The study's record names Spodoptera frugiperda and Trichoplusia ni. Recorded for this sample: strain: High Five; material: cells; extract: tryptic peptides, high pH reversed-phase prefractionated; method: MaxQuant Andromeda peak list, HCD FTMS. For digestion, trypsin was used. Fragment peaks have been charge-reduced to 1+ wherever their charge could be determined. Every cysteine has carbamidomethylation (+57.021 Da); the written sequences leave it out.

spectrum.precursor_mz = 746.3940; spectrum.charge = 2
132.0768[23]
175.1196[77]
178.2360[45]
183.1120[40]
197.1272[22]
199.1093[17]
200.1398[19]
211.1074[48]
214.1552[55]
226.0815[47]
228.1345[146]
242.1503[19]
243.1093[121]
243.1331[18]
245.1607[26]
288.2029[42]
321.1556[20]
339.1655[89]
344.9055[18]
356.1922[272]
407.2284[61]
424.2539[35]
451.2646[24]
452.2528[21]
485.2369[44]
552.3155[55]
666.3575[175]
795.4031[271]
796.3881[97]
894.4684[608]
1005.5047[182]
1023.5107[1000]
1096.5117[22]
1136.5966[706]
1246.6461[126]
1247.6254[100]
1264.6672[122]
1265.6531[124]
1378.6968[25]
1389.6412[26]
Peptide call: INQLEVENTYLR
Conf.: confident
Modified residues: none; Monoisotopic mass: 1490.7729 Da; Precursor mass error: +0.4 ppm; Share of listed intensity explained: 85%; Precursor neutral mass: 1490.773 Da
Peak annotations: 175.1196 = y1, 200.1398 = a2, 211.1074 = b2-NH3, 214.1552 = internal QL-CO, 228.1345 = b2, 242.1503 = internal QL, 243.1093 = internal NQ, 243.1331 = internal LE, 288.2029 = y2, 339.1655 = b3-NH3, 356.1922 = b3, 451.2646 = y3, 452.2528 = b4-NH3, 485.2369 = internal NQLE, 552.3155 = y4, 666.3575 = y5, 795.4031 = y6, 894.4684 = y7, 1005.5047 = y8-H2O, 1023.5107 = y8, 1136.5966 = y9, 1246.6461 = y10-H2O, 1247.6254 = y10-NH3, 1378.6968 = y11